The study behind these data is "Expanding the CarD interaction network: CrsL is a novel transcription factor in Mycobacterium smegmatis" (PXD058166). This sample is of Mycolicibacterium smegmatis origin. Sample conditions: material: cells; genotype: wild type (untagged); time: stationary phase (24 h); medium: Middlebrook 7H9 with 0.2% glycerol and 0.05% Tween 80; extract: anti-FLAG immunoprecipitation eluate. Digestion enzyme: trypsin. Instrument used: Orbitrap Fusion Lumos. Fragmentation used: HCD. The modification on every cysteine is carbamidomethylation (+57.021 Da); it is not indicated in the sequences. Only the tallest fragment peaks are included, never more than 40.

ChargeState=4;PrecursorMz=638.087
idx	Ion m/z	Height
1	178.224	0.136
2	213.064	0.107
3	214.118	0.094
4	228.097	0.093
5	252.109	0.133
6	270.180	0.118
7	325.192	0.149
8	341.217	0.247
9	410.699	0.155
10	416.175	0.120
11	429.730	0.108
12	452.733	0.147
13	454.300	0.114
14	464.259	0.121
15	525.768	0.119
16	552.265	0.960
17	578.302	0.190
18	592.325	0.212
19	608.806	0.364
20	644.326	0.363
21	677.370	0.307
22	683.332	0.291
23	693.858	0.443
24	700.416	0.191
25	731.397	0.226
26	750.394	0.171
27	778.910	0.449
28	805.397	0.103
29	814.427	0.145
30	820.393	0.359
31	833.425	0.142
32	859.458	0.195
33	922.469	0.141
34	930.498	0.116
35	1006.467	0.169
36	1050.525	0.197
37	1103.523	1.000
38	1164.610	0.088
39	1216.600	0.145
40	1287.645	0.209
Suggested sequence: GGHLVNVSSAAGLVALPWHGAYSASK [99%]
Mods: none; Formula: C115H177N33O33; Intensity explained: 79%; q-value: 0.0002; From protein: Short chain dehydrogenase (MSMEG_1011, A0QR74); Residues: 139-164; Measured neutral mass: 2548.319 Da
What each peak is: 214.118: VN internal, 252.109: b3, 270.180: GLV internal, 341.217: AGLV internal, 410.699: y8(2+), 452.733: b10-H2O(2+), 464.259: b5, 525.768: b12(2+), 552.265: y10(2+), 578.302: b6, 608.806: y11(2+), 644.326: y12(2+), 677.370: b7, 683.332: y7, 693.858: y13(2+), 750.394: y14(2+), 778.910: y15(2+), 814.427: y16(2+), 820.393: y8, 833.425: b9-H2O, 922.469: b10, 1006.467: y9, 1050.525: b12, 1103.523: y10, 1216.600: y11, 1287.645: y12